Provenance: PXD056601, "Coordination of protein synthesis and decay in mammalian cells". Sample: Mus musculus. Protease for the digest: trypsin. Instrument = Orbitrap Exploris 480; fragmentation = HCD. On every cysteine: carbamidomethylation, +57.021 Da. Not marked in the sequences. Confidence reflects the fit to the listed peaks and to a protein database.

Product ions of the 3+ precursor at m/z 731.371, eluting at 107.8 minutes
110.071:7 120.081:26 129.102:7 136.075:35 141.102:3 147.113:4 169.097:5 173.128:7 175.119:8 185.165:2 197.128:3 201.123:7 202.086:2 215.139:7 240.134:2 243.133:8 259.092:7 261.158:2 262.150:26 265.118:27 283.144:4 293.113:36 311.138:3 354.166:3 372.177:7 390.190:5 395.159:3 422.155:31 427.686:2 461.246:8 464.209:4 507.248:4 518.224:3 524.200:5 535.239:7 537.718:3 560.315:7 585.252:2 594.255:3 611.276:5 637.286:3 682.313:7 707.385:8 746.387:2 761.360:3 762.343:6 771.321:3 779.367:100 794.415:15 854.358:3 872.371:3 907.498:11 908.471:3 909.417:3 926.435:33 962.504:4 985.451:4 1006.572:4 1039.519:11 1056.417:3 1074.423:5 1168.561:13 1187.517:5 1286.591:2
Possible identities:
1. FGEDVLEVIKDSNPVDKCK, 0.60
Matched peaks: 120.081 -> immonium F; 129.102 -> y1-H2O; 147.113 -> y1; 746.387 -> y6
Probable second peptide in the scan: YEELFPAFSDSR (2+), giving 175.119 -> y1; 262.150 -> y2; 293.113 -> b2; 422.155 -> b3; 464.209 -> y4; 535.239 -> b4; 611.276 -> y5; 682.313 -> b5; 779.367 -> y7; 926.435 -> y8; 1039.519 -> y9; 1168.561 -> y10